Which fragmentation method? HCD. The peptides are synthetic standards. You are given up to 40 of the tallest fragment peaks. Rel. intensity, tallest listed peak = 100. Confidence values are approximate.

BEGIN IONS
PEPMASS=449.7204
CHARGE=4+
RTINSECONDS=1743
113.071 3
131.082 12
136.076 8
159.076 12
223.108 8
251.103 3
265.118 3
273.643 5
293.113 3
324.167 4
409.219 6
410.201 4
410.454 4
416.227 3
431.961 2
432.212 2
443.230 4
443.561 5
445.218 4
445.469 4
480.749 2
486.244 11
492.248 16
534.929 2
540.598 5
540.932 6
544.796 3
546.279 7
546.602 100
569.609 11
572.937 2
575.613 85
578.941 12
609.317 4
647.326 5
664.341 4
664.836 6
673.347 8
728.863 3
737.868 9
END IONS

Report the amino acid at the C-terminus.
Arginine, R.

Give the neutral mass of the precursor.
(m/z − 1.00728) × 4 = 1794.852 Da.

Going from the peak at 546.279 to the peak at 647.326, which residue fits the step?
The difference is 101.047, which corresponds to threonine (T), residue mass 101.048.

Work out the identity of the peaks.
{"409.219": "y3+ +SFR", "546.279": "y4+ +H", "273.643": "y4++", "647.326": "y5+ +T", "324.167": "y5++", "416.227": "y7++ +AL", "480.749": "y8++ +E", "544.796": "y9++ +K", "609.317": "y10++ +E", "673.347": "y11++ +Q", "737.868": "y12++ +E", "492.248": "y12+++", "546.602": "y13+++ +Y", "410.201": "y13++++", "575.613": "y14+++ +S", "431.961": "y14++++", "159.076": "b2+ +AS", "664.341": "y11-H2O++", "664.836": "y11-NH3++", "728.863": "y12-H2O++", "131.082": "a2+", "445.218": "prec-H2O++++", "445.469": "prec-NH3++++", "223.108": "int SY-CO", "251.103": "int SY", "265.118": "int YE-CO", "293.113": "int YE", "136.076": "Imm-Y", "410.454": "y13++++ iso1", "432.212": "y14++++ iso1"}

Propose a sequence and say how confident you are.
1. ASYEQEKEALTHSFR [99%]